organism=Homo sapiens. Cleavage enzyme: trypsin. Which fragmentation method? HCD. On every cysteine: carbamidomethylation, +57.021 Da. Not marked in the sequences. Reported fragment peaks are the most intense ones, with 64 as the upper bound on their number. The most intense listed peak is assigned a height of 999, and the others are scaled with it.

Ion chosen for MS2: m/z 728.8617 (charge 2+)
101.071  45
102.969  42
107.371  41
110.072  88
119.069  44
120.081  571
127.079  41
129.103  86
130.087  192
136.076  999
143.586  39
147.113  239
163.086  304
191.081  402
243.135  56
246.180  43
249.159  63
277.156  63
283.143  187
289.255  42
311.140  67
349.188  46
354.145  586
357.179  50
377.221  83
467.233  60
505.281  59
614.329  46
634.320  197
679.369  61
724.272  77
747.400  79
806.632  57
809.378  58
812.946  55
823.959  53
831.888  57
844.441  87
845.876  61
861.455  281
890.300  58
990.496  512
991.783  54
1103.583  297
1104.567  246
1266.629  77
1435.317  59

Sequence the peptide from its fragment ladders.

Precursor at m/z 728.8617 and 2+, hence neutral mass 1455.709 Da.

y series, read from the C-terminus, beginning at water plus a proton (19.018):
y1 147.113: +128.095 = K
y2 246.180: +99.067 = V
y3 377.221: +131.041 = M
y4 505.281: +128.060 = Q
y5 634.320: +129.039 = E
y6 747.400: +113.080 = L/I
y7 861.455: +114.055 = N
y8 990.496: +129.041 = E
y9 1103.583: +113.087 = L/I
y10 1266.629: +163.046 = Y
Whole peptide (MH+) minus the last y ion: 190.09 = F with the terminal +43.01

b series, N-terminal residue first, counted from a proton (1.007):
b1 191.081: +190.074 = F with the terminal +43.01
b2 354.145: +163.064 = Y
b3 467.233: +113.088 = L/I

The peptide matched here is [Carbamyl]-FYLENLEQMVK; its mass is calculated as 1455.707 Da. Note that the steps do not separate L from I.

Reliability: 99%
Marked peaks: 136.08 imm Y; 354.15 b2; 120.08 imm F; 990.50 y8; 191.08 b1; 163.09 a1; 1103.58 y9; 861.46 y7; 147.11 y1; 634.32 y5; 130.09 y1-17; 129.10 y1-18; 377.22 y3; 747.40 y6; 1266.63 y10; 249.16 internal YL-28; 277.16 internal YL; 467.23 b3; 505.28 y4; 243.14 internal LE; 357.18 internal LEN; 101.07 imm Q; 246.18 y2